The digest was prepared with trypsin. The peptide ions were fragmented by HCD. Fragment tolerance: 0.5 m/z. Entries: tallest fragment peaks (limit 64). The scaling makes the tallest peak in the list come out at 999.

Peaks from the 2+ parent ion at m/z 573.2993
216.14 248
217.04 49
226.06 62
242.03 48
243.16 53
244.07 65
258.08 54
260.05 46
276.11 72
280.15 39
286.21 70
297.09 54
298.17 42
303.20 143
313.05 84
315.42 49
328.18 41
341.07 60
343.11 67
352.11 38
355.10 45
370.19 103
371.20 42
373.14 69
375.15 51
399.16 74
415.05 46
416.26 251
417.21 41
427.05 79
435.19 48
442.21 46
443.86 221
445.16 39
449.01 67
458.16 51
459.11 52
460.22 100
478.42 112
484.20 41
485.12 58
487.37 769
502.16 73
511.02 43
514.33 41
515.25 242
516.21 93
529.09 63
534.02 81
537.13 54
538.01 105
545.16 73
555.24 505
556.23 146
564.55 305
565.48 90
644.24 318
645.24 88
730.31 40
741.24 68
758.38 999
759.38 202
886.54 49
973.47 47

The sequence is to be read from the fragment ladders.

The precursor m/z of 573.2993 at charge 2+ translates to a neutral mass of 1144.584 Da.

y series, read from the C-terminus, starting from water plus a proton (19.018):
y2 303.20: +284.18 = perhaps F + H, or H + M(+15.99), or K/Q + R (order unknown)
y3 416.26: +113.06 = L/I
y4 515.25: +98.99 = V
y5 644.24: +128.99 = E
y6 758.38: +114.14 = N
y7 886.54: +128.16 = K/Q
y8 973.47: +86.93 = S
Interval from the last y ion to the full peptide (MH+): 172.12 = perhaps A + T, or D + G (order unknown)

b-ion ladder, read starting at the N-terminus, from a single proton (1.007):
b? 260.05: +259.04 = perhaps C(+57.02) + V, or K/Q + M (order unknown)
b? 502.16: +242.11 = perhaps E + L/I, or K/Q + N (order unknown)
b? 730.31: +228.15 = perhaps D + L/I, or E + V, or M + P, or N + N (order unknown)
Interval from the last b ion to the full peptide (MH+ less H2O): 397.27 = an unresolved gap

These singly charged ions give only part of the sequence: (172.12 Da)S(K/Q)NEVL(284.18 Da). L = Leu or Ile.

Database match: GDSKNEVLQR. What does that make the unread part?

Gap 172.12 -> GD (172.048)
Gap 284.18 -> QR (284.160)
Total: 1144.584 Da calculated, 1144.584 Da from the precursor.

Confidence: very strong
Fragment assignments: 242.03 (b3-H2O+) | 260.05 (b3+) | 303.20 (y2+) | 370.19 (b4-H2O+) | 399.16 (y3-NH3+) | 416.26 (y3+) | 417.21 (y3+ M+1) | 443.86 (y7++) | 478.42 (y8-H2O++) | 484.20 (b5-H2O+) | 485.12 (b5-NH3+) | 487.37 (y8++) | 502.16 (b5+) | 515.25 (y4+) | 516.21 (y4+ M+1) | 564.55 (p-H2O++) | 644.24 (y5+) | 645.24 (y5+ M+1) | 730.31 (b7+) | 758.38 (y6+) | 759.38 (y6+ M+1) | 886.54 (y7+) | 973.47 (y8+)